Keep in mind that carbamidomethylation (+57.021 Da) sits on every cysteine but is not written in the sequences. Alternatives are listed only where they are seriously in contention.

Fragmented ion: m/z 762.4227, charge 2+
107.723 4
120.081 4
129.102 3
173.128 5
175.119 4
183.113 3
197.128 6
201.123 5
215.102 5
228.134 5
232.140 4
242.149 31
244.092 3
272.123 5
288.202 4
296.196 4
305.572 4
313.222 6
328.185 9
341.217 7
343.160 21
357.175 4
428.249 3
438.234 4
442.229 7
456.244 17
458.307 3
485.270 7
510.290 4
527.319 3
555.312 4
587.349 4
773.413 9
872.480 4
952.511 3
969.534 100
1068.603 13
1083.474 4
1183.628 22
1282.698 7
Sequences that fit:
  GAIVDVPVGEELLGR 0.99
Formula: C67H114N18O22 | Calculated monoisotopic mass: 1522.8355 Da | Mass error: -3.1 ppm | Cleavages seen: 10 of 14 | Source protein: ATP synthase F(1) complex subunit alpha, mitochondrial (Atp5f1a, Q03265) | Residues: 135-149 | Taxon: Mus musculus | Precursor neutral mass: 1522.831 Da
Annotation:
175.119 y1+ +R
232.140 y2+ +G
458.307 y4+ +LL
587.349 y5+ +E
773.413 y7+ +GE
872.480 y8+ +V
969.534 y9+ +P
485.270 y9++
1068.603 y10+ +V
1183.628 y11+ +D
1282.698 y12+ +V
242.149 b3+ +GAI
341.217 b4+ +V
456.244 b5+ +D
555.312 b6+ +V
952.511 y9-NH3+
438.234 b5-H2O+
313.222 a4+
428.249 a5+
527.319 a6+
197.128 int(VP)
215.102 int(VD)
296.196 int(VPV)
328.185 int(IVD)

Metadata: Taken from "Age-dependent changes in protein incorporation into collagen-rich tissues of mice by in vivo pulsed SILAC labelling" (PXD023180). Derived from Mus musculus. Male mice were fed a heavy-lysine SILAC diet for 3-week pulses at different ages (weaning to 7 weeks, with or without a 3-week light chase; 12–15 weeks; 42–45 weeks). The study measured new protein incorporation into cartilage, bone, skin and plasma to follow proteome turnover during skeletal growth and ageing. Recorded for this sample: treatment: pulsed SILAC heavy lysine diet. Digested with trypsin. The spectra were recorded with HCD fragmentation.